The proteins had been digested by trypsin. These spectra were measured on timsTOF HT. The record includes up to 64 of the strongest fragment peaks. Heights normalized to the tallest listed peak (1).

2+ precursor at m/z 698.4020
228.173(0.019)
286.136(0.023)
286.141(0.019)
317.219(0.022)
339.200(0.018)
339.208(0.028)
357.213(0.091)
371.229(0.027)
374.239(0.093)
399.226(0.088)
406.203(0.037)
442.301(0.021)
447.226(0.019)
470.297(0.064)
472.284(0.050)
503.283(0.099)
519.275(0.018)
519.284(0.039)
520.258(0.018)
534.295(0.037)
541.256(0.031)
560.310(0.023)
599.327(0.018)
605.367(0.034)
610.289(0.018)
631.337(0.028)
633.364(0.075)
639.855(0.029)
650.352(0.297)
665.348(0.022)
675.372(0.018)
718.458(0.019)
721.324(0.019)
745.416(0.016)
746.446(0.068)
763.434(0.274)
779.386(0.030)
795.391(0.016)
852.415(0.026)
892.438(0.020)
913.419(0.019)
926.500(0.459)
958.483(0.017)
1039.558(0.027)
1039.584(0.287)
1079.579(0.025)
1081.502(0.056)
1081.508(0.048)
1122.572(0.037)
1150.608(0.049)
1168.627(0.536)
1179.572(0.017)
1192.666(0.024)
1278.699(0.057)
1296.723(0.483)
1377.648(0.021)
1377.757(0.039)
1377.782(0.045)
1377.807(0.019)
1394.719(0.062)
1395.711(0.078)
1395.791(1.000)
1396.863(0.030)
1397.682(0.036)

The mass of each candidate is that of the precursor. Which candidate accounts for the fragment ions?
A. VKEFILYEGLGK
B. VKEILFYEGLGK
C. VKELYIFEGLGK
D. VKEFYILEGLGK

Option C. Match counts for b and y ions: 10 for A, 12 for B, 16 for C and 10 for D.

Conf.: 99%
Labelled peaks:
y3	317.22
y4	374.24
y5	503.28
y6	650.35
y7	763.43
y8	926.50
y9	1039.58
y10	1168.63
y11	1296.72
b2	228.17
b3	357.21
b4	470.30
b5	633.36
b6	746.45
b9	1079.58
b10	1192.67
y10-H2O	1150.61
y11-H2O^2+	639.86
b3-H2O	339.20
a4	442.30
a5	605.37
precursor	1395.79
int KEL	371.23
int IFEG	447.23
int ELYI	519.28
int KELY	534.30